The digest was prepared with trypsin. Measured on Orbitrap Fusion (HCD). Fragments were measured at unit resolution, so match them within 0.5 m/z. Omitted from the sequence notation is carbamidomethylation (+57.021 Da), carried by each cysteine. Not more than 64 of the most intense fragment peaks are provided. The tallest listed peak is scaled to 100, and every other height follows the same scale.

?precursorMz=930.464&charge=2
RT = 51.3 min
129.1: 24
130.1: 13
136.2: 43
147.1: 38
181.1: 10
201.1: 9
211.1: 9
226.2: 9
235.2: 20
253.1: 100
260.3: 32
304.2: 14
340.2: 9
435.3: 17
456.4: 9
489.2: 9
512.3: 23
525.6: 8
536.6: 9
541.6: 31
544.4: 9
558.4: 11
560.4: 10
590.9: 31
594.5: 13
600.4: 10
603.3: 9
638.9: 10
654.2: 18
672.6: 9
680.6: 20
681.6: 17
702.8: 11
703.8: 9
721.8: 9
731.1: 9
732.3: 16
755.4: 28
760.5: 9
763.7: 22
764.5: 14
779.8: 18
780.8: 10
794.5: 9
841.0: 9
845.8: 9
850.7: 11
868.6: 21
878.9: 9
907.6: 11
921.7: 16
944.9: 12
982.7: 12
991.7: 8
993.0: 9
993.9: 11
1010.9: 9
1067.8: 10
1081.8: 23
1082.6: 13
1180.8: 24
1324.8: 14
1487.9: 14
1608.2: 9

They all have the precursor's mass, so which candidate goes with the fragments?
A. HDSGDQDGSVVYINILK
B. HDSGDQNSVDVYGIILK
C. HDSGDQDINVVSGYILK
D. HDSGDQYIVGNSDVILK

HDSGDQDINVVSGYILK, option C. Matched fragment ions of the b and y series: 12 for A, 10 for B, 22 for C and 12 for D.

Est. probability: 0.99
Annotated peaks:
147.1	y1
260.3	y2
536.6	y4
680.6	y6
779.8	y7
878.9	y8
993.0	y9
1608.2	y15
253.1	b2
340.2	b3
512.3	b5
755.4	b7
868.6	b8
982.7	b9
1081.8	b10
541.6	b10(2+)
1180.8	b11
590.9	b11(2+)
1324.8	b13
1487.9	b14
235.2	b2-H2O
921.7	precursor-H2O(2+)
136.2	imm. Y
780.8	y7 M+1
1082.6	b10 M+1